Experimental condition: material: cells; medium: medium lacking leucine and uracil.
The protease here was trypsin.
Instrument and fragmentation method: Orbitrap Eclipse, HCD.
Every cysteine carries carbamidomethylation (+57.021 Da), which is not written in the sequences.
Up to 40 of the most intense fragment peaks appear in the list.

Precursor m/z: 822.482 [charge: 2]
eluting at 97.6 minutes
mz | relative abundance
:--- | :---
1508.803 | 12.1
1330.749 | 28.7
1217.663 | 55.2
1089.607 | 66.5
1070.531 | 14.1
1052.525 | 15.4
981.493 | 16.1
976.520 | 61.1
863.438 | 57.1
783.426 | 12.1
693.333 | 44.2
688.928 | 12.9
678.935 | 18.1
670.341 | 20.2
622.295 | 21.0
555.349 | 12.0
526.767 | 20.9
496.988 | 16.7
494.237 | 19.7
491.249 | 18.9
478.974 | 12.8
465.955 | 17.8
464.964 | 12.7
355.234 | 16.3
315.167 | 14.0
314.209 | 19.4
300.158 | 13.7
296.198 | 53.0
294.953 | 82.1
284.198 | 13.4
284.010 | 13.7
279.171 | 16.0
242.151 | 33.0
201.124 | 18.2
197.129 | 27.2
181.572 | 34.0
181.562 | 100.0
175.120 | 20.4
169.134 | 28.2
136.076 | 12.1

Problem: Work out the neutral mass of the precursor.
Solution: 1642.949 Da, which is the difference m/z − 1.00728 multiplied by 2.

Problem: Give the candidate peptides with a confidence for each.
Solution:
  ISILQLLK[Acetyl]AQGFDR (confident)

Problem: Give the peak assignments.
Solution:
y1 175.120
y4 494.237
y5 622.295
y6 693.333
y7 863.438
y8 976.520
y9 1089.607
y10 1217.663
y11 1330.749
b2 201.124
b3 314.209
b5 555.349
b3-H2O 296.198
int LQ 242.151
int LK[Acetyl] 284.198
int ILQ 355.234

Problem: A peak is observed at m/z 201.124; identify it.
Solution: Ion: b2. m/z: 201.124. Corresponds to the first 2 residues (IS), charge 1+.

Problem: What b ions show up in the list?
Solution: b2, b3 and b5.

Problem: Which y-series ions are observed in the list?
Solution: y1, y4, y5, y6, y7, y8, y9, y10 and y11.